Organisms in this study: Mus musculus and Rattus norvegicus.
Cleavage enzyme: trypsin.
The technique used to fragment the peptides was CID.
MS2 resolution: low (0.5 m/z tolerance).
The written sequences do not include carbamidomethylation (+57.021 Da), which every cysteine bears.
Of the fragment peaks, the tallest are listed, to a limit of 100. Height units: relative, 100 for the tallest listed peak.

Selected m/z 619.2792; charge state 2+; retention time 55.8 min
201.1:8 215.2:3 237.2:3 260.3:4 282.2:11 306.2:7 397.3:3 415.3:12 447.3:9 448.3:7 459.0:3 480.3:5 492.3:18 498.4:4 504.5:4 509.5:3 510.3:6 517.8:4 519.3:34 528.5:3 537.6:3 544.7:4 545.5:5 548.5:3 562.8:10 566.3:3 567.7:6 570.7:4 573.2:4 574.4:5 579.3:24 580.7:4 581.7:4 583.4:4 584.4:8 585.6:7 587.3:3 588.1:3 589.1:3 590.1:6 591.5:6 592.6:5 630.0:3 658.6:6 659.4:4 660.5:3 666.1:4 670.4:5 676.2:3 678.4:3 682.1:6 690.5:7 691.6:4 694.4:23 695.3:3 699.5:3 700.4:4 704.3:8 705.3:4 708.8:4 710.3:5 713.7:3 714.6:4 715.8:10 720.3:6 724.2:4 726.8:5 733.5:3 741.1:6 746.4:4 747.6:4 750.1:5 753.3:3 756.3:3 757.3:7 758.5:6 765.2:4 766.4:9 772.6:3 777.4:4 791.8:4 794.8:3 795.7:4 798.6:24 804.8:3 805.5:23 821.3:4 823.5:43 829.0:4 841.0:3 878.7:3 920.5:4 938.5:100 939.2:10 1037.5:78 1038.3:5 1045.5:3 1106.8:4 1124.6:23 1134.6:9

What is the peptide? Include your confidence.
{"LSVDT[+27.9949]DSWMR": "90%"}

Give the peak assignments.
y2 306.2 | y3 492.3 | y4 579.3 | y5 694.4 | y6 823.5 | y7 938.5 | y8 1037.5 | y8++ 519.3 | y9 1124.6 | y9++ 562.8 | b2 201.1 | b4 415.3 | b7 746.4 | y6-H2O 805.5 | y7-H2O 920.5 | b3-H2O 282.2 | b4-H2O 397.3 | b9-H2O 1045.5 | y5 13C 695.3

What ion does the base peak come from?
The ion observed at m/z 938.5 is y7. It represents the last 7 residues (DTDSWMR), charge 1+.